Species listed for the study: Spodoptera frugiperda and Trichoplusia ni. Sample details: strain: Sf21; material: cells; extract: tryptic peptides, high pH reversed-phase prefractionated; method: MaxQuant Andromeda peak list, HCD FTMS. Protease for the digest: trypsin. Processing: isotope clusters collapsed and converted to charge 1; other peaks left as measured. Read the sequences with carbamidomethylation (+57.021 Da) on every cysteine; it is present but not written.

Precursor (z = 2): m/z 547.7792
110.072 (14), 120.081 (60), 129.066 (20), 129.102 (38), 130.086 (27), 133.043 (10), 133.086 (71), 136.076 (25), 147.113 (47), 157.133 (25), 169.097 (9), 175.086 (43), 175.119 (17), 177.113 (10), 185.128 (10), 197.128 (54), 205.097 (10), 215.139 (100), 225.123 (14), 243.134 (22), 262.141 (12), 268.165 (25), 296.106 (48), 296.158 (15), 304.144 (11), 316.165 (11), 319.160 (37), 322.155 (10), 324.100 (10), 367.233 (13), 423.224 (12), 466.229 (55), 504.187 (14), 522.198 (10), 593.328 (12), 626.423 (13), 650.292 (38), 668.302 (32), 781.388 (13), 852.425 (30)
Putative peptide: EIALW(ox)FGDK
Match probability: 0.90
PTMs: oxidation on W5
Chemical formula: C52H75N11O15
Calculated mass: 1093.5444 Da
Error: -0.5 ppm
Intensity explained: 58%
Bonds covered: 7 of 8
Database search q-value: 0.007
Precursor neutral mass: 1093.544 Da
Identified fragments: {"120.081": "Imm-F", "129.102": "y1-H2O", "130.086": "y1-NH3", "147.113": "y1", "157.133": "internal IA-CO", "185.128": "internal IA", "205.097": "internal FG", "215.139": "a2", "225.123": "b2-H2O", "243.134": "b2", "262.141": "y2", "296.158": "b3-H2O", "316.165": "internal LW(ox)", "319.160": "y3", "466.229": "y4", "522.198": "internal W(ox)FGD", "650.292": "y5-H2O", "668.302": "y5", "781.388": "y6", "852.425": "y7"}